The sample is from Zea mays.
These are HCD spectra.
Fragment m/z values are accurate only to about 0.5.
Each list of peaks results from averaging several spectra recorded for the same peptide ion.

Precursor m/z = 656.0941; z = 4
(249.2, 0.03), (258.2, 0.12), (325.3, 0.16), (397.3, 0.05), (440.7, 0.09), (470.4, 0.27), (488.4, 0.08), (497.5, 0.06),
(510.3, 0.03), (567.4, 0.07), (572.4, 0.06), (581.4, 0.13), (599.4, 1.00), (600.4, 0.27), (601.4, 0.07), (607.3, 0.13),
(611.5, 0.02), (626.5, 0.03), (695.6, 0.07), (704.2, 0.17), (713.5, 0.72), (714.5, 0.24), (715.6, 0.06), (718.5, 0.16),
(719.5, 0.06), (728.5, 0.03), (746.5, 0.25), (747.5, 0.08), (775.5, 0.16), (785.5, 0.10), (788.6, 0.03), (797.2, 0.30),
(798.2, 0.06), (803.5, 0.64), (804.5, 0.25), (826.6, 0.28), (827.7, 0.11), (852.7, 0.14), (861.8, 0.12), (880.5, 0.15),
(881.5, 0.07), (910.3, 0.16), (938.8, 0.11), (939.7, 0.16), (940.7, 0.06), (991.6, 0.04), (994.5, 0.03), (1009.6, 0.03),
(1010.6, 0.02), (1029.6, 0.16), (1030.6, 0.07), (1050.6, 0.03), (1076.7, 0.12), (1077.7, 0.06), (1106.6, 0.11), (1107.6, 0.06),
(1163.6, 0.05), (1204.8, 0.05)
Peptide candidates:
  RLAEEFGPEWAMQHIIPQVLEK | very strong, 99%
PTMs: none
Chemical formula: C120H185N31O33S
Theoretical neutral mass: 2620.3472 Da
Share of listed intensity explained: 78%
Bond coverage: 12 of 21
Order not fixed by the main ion series: R1-E5, A11-M12, P17-Q18, V19-K22
Peak identities: 488.4 [y4], 713.5 [y6 +PQ], 826.6 [y7 +I], 939.7 [y8 +I], 1076.7 [y9 +H], 1204.8 [y10 +Q], 704.2 [y12^2 +AM], 797.2 [y13^2 +W], 861.8 [y14^2 +E], 910.3 [y15^2 +P], 607.3 [y15^3], 938.8 [y16^2 +G], 599.4 [b5], 746.5 [b6 +F], 803.5 [b7 +G], 1029.6 [b9 +PE], 258.2 [y2-H2O], 852.7 [y14-H2O^2], 581.4 [b5-H2O], 728.5 [b6-H2O], 785.5 [b7-H2O], 775.5 [a7], 718.5 [a6 or y18^3], 600.4 [b5+i], 714.5 [y6+i], 747.5 [b6+i], 804.5 [b7+i], 827.7 [y7+i], 940.7 [y8+i], 1030.6 [b9+i], 1077.7 [y9+i]